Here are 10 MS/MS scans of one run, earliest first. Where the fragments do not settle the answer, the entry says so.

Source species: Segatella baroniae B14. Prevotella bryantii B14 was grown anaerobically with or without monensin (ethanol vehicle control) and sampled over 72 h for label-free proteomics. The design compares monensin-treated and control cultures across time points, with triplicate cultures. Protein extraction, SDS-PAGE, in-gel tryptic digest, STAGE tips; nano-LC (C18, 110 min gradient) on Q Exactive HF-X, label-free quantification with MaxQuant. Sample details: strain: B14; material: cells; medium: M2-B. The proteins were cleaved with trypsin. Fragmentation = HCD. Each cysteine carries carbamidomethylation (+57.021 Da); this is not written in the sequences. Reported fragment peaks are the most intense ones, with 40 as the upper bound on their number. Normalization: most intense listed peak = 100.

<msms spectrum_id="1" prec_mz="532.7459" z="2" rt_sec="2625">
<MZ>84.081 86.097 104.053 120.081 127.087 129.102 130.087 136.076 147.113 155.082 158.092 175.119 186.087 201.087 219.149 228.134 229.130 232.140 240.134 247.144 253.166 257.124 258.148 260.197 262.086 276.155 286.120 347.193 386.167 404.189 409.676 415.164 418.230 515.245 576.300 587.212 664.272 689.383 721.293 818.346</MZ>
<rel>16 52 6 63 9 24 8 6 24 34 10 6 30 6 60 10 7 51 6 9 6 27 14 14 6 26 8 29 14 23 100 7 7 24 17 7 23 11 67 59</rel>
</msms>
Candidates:
- FVPGMEGDGR, probability 0.95
Assigned peaks:
mz,ion
409.68,y8++
721.29,y7+
120.08,immonium F
219.15,a2+
818.35,y8+
232.14,y2+
155.08,internal PG
404.19,y4+
664.27,y6+
158.09,y1-NH3+
247.14,b2+
127.09,internal PG-CO
286.12,internal PGM
587.21,internal PGMEGD
415.16,internal PGME
104.05,immonium M
175.12,y1+

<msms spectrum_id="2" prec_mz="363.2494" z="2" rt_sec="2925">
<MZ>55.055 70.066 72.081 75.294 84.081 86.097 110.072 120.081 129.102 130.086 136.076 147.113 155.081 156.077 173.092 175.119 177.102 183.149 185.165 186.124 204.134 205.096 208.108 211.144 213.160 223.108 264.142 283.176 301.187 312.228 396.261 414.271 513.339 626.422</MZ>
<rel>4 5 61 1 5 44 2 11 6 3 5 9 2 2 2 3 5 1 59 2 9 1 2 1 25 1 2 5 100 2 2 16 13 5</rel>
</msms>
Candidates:
- VLVLPGK, probability 0.98
Assigned peaks:
mz,ion
301.19,y3+
72.08,immonium V
185.17,a2+
86.10,immonium L/I
213.16,b2+
414.27,y4+
513.34,y5+
147.11,y1+
204.13,y2+
129.10,y1-H2O+
283.18,y3-H2O+
626.42,y6+
84.08,immonium K-NH3
70.07,immonium P
130.09,y1-NH3+
155.08,internal PG
186.12,y2-H2O+
312.23,b3+
396.26,y4-H2O+
183.15,internal LP-CO
211.14,internal LP

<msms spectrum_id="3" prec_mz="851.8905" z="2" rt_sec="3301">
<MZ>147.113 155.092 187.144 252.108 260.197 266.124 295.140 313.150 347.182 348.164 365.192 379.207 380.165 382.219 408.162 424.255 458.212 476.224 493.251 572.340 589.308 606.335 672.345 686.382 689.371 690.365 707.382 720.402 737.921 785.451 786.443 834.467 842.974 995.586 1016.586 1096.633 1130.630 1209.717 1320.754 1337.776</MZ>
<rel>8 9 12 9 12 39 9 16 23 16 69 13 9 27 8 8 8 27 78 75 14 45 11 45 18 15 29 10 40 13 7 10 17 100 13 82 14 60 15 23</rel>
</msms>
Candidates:
- TIYASDEFEGSELNK, probability 0.45
- anything else, probability 0.55
Assigned peaks:
mz,ion
187.14,a2+
147.11,y1+
Looks chimeric with: LNHQITPLVNPSQIK (2+), giving y2+ 260.20, b3+ 365.19, b4+ 493.25, y5+ 572.34, b5+ 606.34, y6+ 686.38, b6+ 707.38, y7+ 785.45, y9+ 995.59, b9+ 1016.59, y10+ 1096.63, b10+ 1130.63, y11+ 1209.72, y12+ 1337.78

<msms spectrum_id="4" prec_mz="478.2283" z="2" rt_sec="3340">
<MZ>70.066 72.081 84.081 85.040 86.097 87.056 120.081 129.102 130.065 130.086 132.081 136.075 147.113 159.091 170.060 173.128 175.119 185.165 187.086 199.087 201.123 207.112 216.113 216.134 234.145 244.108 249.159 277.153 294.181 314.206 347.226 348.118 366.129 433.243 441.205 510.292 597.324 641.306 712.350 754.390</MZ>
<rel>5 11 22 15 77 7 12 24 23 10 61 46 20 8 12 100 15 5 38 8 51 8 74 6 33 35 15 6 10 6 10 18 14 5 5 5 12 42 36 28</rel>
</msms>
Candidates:
- GWDSYLSK, probability 0.98
Assigned peaks:
mz,ion
173.13,internal LS-CO
86.10,immonium L/I
216.11,a2+
201.12,internal LS
136.08,immonium Y
712.35,y6+
244.11,b2+
234.15,y2+
129.10,y1-H2O+
84.08,immonium K-NH3
147.11,y1+
348.12,internal DSY-H2O
249.16,internal YL-CO
366.13,internal DSY
597.32,y5+
347.23,y3+
130.09,y1-NH3+
159.09,immonium W
277.15,internal YL
216.13,y2-H2O+
441.21,y7-NH3++
510.29,y4+

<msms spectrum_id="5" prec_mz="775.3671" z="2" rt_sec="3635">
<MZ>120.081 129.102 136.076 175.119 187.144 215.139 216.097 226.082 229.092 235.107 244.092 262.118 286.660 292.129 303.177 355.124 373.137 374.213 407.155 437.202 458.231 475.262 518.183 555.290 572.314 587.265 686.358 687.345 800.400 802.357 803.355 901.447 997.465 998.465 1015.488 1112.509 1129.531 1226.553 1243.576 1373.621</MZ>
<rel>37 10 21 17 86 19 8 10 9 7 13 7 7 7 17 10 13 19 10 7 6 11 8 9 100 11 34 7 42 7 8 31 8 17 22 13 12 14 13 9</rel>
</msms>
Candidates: none found
Several fragments fit a peptide of similar m/z: TIENEYALFNNNTNNPTAQR (3+), giving y1+ 175.12, b2+ 215.14, y2+ 303.18, y3+ 374.21, y4+ 475.26, y5+ 572.31, b5+ 587.27, y6+ 686.36, y7+ 800.40, y8+ 901.45, y9+ 1015.49, y10+ 1129.53, y11+ 1243.58

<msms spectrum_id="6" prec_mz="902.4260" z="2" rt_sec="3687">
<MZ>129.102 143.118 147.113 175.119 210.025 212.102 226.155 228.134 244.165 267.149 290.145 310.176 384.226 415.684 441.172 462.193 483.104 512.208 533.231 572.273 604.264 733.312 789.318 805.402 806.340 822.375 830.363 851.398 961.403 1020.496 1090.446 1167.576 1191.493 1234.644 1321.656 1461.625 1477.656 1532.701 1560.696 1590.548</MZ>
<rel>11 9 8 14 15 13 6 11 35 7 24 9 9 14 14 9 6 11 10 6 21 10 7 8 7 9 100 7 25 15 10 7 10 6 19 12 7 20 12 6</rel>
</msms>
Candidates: no peptide assigned

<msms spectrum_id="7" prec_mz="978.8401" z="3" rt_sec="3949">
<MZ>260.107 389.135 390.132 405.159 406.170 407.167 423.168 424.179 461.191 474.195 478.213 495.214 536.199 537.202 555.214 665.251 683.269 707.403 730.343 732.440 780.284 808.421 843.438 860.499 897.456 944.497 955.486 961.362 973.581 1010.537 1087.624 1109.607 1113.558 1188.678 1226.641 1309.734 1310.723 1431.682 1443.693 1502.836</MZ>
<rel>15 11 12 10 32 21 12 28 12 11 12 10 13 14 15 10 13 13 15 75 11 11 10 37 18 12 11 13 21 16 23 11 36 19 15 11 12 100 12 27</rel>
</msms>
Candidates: no reliable match

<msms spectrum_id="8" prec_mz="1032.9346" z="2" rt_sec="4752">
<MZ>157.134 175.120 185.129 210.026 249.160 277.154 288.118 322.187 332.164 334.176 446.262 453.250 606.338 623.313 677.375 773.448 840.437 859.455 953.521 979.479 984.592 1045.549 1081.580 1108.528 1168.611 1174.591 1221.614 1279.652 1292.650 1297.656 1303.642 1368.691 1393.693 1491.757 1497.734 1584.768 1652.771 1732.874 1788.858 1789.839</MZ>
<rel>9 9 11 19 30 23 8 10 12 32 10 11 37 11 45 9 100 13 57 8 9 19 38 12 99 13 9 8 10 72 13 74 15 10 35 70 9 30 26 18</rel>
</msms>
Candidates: unidentified
Several fragments fit a peptide of similar m/z: LYGFSEAESQIYAGNIFR (2+), giving y1+ 175.12, b2+ 277.15, y2+ 322.19, b3+ 334.18, y5+ 606.34, y6+ 677.38, y7+ 840.44, y8+ 953.52, y9+ 1081.58, y10+ 1168.61, y11+ 1297.66, y12+ 1368.69, y13+ 1497.73, y14+ 1584.77, y16+ 1788.86

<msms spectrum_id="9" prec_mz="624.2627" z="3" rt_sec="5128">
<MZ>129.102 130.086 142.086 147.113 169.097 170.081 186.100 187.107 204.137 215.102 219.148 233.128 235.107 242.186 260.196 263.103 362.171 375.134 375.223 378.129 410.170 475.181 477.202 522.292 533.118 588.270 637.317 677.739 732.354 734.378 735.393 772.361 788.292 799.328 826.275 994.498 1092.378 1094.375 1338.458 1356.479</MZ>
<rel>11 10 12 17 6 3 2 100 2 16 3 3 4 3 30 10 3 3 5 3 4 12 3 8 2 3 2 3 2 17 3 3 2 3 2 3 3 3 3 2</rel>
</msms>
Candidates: not identified

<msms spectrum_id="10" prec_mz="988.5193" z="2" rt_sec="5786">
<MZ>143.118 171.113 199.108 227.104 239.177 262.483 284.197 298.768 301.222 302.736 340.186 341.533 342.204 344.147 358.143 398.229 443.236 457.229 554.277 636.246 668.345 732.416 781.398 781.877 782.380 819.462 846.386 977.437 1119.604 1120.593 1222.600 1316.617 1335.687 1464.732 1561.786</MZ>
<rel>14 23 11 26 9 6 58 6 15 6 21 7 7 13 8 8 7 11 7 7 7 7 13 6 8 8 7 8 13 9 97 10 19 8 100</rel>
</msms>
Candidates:
- GILMPELPTELFEEMVK, probability 0.90
Assigned peaks:
mz,ion
1561.79,y13+
1222.60,y10+
284.20,b3+
227.10,internal PE
171.11,b2+
340.19,internal PEL
1335.69,y11+
143.12,a2+
781.40,y13++
199.11,internal PT
1464.73,y12+
358.14,internal MPE
782.38,y6+
668.35,y11++
554.28,y9-H2O++